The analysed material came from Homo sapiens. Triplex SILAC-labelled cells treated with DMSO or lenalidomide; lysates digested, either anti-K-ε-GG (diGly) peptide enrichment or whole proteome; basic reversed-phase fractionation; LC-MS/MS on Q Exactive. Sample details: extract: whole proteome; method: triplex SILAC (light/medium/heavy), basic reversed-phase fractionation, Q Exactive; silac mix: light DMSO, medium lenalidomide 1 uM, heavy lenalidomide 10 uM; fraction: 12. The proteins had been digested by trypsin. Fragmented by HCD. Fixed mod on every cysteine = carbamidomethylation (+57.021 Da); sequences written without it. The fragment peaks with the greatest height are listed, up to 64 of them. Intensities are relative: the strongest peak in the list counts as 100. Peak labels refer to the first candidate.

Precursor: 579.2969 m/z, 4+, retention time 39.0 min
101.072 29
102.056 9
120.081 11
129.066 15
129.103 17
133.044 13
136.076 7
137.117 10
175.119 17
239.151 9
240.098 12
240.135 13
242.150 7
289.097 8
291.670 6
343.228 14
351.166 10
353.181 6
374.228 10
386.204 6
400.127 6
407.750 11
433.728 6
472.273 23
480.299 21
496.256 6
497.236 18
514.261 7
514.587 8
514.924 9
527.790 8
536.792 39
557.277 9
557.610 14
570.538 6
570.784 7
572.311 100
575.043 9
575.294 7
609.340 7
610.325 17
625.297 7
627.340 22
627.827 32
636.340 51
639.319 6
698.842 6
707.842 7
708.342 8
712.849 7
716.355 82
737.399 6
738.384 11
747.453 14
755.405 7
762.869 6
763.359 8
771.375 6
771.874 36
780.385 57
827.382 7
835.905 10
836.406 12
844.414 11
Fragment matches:
mz,ion
175.12,y1+
343.23,y6++
407.75,y7++
472.27,y8++
536.79,y9++
572.31,y10++
636.34,y11++
716.36,y12++
780.39,y13++
844.41,y14++
386.20,b3+
514.26,b4+
755.41,b6+
527.79,y9-H2O++
627.83,y11-NH3++
707.84,y12-NH3++
771.38,y13-H2O++
771.87,y13-NH3++
835.91,y14-NH3++
239.15,b2-H2O+
240.14,b2-NH3+
496.26,b4-H2O+
497.24,b4-NH3+
609.34,b5-H2O+
610.33,b5-NH3+
737.40,b6-H2O+
738.38,b6-NH3+
101.07,a1+
575.04,precursor-NH3++++
129.07,internal AG
242.15,internal QL
289.10,internal QC
102.06,Imm-E
133.04,Imm-C(cam)
575.29,precursor-NH3++++ 13C
708.34,y12-NH3++ 13C
836.41,y14-NH3++ 13C
Sequence: QKEQLQQCQAEEEAGLLRR, 0.99
Formula: C94H160N32O34S | Matched intensity: 74% | Cleavages seen: 12 of 18 | From protein: Serine/threonine-protein kinase TAO2 (TAOK2, Q9UL54) | Position in protein: 616-634 | Species: Homo sapiens | Measured neutral mass: 2313.158 Da